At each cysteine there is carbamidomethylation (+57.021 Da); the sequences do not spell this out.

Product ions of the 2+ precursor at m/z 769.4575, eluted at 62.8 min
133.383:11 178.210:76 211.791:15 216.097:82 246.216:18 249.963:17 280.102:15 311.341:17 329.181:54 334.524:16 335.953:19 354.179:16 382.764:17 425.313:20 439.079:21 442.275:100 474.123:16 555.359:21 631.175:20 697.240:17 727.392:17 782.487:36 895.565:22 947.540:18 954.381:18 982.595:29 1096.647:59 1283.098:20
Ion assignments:
y4: 442.275
y5 +I: 555.359
y7 +LN: 782.487
y8 +L: 895.565
y9 +S: 982.595
b2 +SQ: 216.097
b3 +L: 329.181
b10: 1096.647
Interpretation: SQLLNSLLNIPVAR
Assignment confidence: very high
Mods: none
Precursor mass error: +1.1 ppm
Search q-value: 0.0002
Precursor neutral mass: 1536.900 Da

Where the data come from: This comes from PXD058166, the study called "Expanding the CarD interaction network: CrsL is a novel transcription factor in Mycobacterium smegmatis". Sample source (organism): Mycolicibacterium smegmatis. Recorded for this sample: material: cells; genotype: wild type (untagged); time: stationary phase (24 h); medium: Middlebrook 7H9 with 0.2% glycerol and 0.05% Tween 80; extract: anti-FLAG immunoprecipitation eluate. enzyme=trypsin. Which instrument and fragmentation? Orbitrap Fusion Lumos and HCD.